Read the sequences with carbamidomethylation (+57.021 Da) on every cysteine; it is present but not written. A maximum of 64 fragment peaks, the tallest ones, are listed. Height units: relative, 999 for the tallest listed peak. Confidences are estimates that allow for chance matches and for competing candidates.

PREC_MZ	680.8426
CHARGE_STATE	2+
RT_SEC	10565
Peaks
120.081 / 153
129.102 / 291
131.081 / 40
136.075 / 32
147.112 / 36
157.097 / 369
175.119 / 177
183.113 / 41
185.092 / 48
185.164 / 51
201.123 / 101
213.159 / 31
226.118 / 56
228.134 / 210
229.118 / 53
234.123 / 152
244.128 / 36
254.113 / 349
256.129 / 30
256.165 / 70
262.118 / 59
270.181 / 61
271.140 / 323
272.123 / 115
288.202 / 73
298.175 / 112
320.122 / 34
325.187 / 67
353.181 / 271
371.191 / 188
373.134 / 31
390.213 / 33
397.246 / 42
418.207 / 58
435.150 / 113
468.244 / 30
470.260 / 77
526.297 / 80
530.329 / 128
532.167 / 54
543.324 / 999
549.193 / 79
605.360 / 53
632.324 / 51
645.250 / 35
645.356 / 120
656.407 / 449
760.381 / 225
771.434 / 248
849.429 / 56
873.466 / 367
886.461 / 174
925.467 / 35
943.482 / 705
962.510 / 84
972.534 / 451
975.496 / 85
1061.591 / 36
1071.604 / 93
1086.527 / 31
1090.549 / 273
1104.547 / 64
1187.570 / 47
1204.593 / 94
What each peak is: 175.12: y(1) | 288.20: y(2) | 543.32: y(5) | 656.41: y(6) | 771.43: y(7) | 886.46: y(8) | 943.48: y(9) | 1090.55: y(10) | 1204.59: y(11) | 157.10: b(1) | 271.14: b(2) | 418.21: b(3) | 526.30: y(5)-NH3 | 925.47: y(9)-H2O | 1187.57: y(11)-NH3 | 254.11: b(2)-NH3 | 129.10: a(1) | 390.21: a(3) | 185.09: PS internal | 201.12: DI-CO internal | 229.12: DI internal | 234.12: NF-CO internal | 256.13: PSA internal | 262.12: NF internal | 298.18: IPS internal | 320.12: FGD internal | 435.15: FGDD internal | 120.08: immonium F
Putative IDs:
1. (carb)-LNFGDDIPSALR (0.99)
Mods: carbamylation on the N-terminus
Precursor error: -5.6 ppm
Matched intensity: 62%
Protein match: E3 ubiquitin-protein ligase CHIP (STUB1, Q9UNE7)
Protein's organism: Homo sapiens
Residues whose order the peaks leave open: P8-A10

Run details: The sample originates from Homo sapiens. Digestion protease: trypsin. Ions fragmented via HCD.